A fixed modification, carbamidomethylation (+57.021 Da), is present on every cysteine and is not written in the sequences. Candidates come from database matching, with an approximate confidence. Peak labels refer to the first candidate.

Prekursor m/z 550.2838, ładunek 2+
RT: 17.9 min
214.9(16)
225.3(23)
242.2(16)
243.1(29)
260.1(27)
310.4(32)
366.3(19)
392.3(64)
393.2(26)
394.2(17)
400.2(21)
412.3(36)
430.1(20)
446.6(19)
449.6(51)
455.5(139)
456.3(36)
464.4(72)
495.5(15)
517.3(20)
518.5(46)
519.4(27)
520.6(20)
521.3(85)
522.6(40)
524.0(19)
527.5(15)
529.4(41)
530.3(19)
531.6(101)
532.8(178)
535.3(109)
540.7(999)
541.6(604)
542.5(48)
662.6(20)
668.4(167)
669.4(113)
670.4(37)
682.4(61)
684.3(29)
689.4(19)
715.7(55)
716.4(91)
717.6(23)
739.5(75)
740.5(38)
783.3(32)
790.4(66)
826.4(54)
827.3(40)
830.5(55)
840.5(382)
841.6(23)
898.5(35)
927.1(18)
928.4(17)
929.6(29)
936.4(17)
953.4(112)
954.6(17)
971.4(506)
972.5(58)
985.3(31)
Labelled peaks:
535.3	y4
682.4	y5
783.3	y6
392.3	y6++
840.5	y7
971.4	y8
260.1	b2
790.4	b7
953.4	b8
242.2	b2-H2O
243.1	b2-NH3
400.2	b4-H2O
841.6	y7 13C
954.6	b8 13C
972.5	y8 13C
Suggested sequence: KMGTFPQYK
Est. probability: 0.99
Alternatives: none found
Modifications: none
Calculated mass: 1098.5532 Da
Error: -0.1 ppm
Bonds covered: 7 of 8
Stretches of unproven order: P6-Q7

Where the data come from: Organisms in this study: Acetobacterium wieringae and Anaerotignum neopropionicum DSM 3847. Recorded for this sample: strain: Acetobacterium wieringae strain JM + Anaerotignum neopropionicum DSM 3847; material: cell pellet; treatment: carbon monoxide with 20 mM acetate; medium: basal medium with 1 mM formate, 0.1 g/L yeast extract, 20 mM acetate, CO/N2/CO2 (50:30:20) headspace; time: day 4; extract: SDS lysate, in-gel trypsin digest; fraction: gel slice 1. Cleavage enzyme: trypsin. Mass spectrometer LTQ Orbitrap, fragmentation CID. Fragment masses are of low resolution, good to about 0.5 m/z.